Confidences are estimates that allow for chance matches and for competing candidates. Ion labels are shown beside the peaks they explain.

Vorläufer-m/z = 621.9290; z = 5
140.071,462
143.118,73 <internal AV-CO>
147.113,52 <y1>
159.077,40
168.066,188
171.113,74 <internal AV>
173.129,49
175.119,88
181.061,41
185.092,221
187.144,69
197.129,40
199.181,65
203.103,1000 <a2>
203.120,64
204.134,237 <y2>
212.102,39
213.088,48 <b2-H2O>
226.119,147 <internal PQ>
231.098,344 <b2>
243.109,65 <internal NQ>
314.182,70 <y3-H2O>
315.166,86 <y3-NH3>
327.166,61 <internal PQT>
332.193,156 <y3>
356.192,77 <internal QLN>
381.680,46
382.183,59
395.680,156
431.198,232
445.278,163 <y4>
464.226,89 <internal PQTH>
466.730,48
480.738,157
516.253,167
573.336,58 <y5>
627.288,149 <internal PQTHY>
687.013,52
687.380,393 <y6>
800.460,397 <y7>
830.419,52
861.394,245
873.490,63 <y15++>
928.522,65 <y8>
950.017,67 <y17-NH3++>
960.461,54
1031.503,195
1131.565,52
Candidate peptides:
1) TEPQTHYYAVAVVKKNSNFQLNQLQGK, probability 0.90
Mods: none; Calculated monoisotopic mass: 3104.6043 Da; Error: +1.4 ppm; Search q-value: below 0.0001; From protein: Serotransferrin (TF, P27425); Taxon: Equus caballus; Observed mass: 3104.609 Da; Residues the ladder does not order: T1-E2, P3-V12, V13-F19

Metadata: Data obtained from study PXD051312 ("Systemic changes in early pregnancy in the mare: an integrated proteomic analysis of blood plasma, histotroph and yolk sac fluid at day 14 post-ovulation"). Material from Equus caballus was analysed. Proteins were subjected to digestion with trypsin. Peptides were fragmented with HCD.